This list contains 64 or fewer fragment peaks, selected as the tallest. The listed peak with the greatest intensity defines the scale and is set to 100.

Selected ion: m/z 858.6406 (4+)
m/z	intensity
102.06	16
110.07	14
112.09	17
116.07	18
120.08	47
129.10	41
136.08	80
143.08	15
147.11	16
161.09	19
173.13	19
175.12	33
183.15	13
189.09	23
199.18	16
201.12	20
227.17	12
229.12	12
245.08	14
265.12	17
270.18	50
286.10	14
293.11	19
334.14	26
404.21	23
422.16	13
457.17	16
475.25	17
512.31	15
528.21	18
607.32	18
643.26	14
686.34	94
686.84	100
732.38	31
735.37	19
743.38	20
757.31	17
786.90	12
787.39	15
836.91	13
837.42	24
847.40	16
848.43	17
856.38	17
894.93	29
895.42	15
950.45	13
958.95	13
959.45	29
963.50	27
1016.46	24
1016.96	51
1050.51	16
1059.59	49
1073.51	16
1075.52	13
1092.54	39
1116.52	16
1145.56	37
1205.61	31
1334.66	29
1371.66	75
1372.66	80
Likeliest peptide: STYEEFVEGTGSLDEDTSLPEGLQDWNKER
Estimated confidence: 0.90
Not ruled out: -
Modified residues: none
Molecular formula: C147H219N37O58
Calculated mass: 3430.5325 Da
Error: +0.2 ppm
Matched intensity: 53%
Bonds covered: 12 of 29
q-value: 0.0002
Labelled peaks:
imm(E) 102.06
imm(R-NH3) 112.09
imm(F) 120.08
imm(Y) 136.08
a2 161.09
y1 175.12
b2 189.09
b3-H2O 334.14
int. YEE 422.16
y11^2+ 686.34
y11^2+ 13C 686.84
y5 732.38
b6 757.31
y14^2+ 836.91
y14^2+ 13C 837.42
y6 847.40
b7 856.38
y16^2+ 958.95
y16^2+ 13C 959.45
y17^2+ 1016.46
y17^2+ 13C 1016.96
y19^2+ 1116.52
y9 1145.56
y11 1371.66
y11 13C 1372.66

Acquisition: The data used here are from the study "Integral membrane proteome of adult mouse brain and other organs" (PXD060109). The biological source of the sample is Mus musculus. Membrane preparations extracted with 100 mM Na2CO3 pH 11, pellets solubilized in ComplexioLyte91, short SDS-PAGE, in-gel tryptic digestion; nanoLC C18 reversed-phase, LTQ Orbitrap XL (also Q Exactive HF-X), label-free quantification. Recorded for this sample: genotype: wild type; material: heart; extract: integral membrane fraction (carbonate-extracted); time: adult. Cleavage enzyme: trypsin.